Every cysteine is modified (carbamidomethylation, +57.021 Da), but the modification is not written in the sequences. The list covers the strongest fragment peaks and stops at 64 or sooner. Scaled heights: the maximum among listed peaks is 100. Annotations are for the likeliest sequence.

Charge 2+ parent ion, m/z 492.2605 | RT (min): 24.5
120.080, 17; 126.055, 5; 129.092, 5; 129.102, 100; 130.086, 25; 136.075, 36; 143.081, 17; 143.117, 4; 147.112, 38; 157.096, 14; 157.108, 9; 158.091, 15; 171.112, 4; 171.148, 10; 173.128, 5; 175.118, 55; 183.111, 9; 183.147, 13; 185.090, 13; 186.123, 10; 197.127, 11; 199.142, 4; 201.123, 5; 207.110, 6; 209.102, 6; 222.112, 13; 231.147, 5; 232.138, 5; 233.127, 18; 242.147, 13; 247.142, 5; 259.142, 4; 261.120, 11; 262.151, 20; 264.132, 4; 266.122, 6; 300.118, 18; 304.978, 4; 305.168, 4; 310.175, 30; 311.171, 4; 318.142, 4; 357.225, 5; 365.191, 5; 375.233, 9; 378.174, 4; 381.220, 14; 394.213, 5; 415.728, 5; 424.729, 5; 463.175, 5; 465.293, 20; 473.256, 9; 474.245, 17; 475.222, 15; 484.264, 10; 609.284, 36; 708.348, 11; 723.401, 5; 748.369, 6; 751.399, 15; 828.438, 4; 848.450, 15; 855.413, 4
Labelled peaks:
mz,ion
147.112,y1 +K
310.175,y2 +Y
609.284,y5 +PSD
708.348,y6 +V
855.413,y7 +F
375.233,b3 +KFV
129.102,y1-H2O
130.086,y1-NH3
259.142,b2-NH3
357.225,b3-H2O
300.118,PSD internal
463.175,PSDY internal
120.080,imm(F)
136.075,imm(Y)
Candidate peptides: {"KFVPSDYK": "99%"}
Intensity explained: 41% | Cleavages seen: 5 of 7 | Protein: MKIAA0218 protein (Tatdn2, Q571H2) | Residues: 679-686 | Residues the ladder does not order: P4-D6
Likely also present: AAVVTSPPPTTAPHK (3+), giving b2 143.081, b3 242.147, y3 381.220, b8 723.401, y7 751.399, y8 848.450

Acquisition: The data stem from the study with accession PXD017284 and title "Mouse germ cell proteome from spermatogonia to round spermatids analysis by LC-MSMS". The biological material was derived from Mus musculus. Recorded for this sample: material: male germ cells; fraction: fraction 3. enzyme=trypsin. Spectra were acquired by HCD fragmentation; the instrument was Q Exactive HF.